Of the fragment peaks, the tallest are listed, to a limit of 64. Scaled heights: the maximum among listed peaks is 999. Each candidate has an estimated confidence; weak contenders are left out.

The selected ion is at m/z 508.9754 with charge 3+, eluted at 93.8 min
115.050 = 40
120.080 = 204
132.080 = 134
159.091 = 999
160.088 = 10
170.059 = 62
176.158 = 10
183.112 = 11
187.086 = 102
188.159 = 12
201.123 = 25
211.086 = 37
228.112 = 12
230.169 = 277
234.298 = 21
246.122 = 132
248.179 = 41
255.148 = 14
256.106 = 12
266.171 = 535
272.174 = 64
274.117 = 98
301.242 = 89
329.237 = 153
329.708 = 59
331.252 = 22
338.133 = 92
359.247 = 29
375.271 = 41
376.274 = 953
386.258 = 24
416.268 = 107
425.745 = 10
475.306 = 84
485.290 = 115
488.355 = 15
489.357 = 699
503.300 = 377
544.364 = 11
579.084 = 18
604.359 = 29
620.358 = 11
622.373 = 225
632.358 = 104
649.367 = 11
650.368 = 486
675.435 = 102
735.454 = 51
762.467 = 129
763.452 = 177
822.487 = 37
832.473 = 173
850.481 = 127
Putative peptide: [TMT6plex]-VSSFLSWIK[TMT6plex] (confidence 99%)
Modifications: a TMT 6/10/11-plex tag on the N-terminus and a TMT 6/10/11-plex tag on K9
Precursor error: -4.8 ppm
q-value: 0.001
Protein's organism: Mus musculus
Peak annotations: 376.274 is y1; 489.357 is y2; 675.435 is y3; 762.467 is y4; 329.237 is b1; 416.268 is b2; 503.300 is b3; 650.368 is b4; 763.452 is b5; 850.481 is b6; 359.247 is y1-NH3; 329.708 is y3-NH3++; 485.290 is b3-H2O; 632.358 is b4-H2O; 832.473 is b6-H2O; 301.242 is a1; 475.306 is a3; 622.373 is a4; 735.454 is a5; 822.487 is a6; 183.112 is int. LS-H2O; 201.123 is int. LS; 246.122 is int. SW-CO; 256.106 is int. SW-H2O; 274.117 is int. SW; 120.080 is immonium F; 159.091 is immonium W; 230.169 is whole tag

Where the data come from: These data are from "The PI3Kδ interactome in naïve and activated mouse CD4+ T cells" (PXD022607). The sample was sourced from Mus musculus. Conditions of this sample: material: CD4+ T cell blasts; extract: streptavidin affinity purification; mixed: p110δ-AviTag vs control pull-down, unstimulated vs TCR-stimulated. The protease used was trypsin. Fragment spectra were generated by HCD and measured on Q Exactive Plus.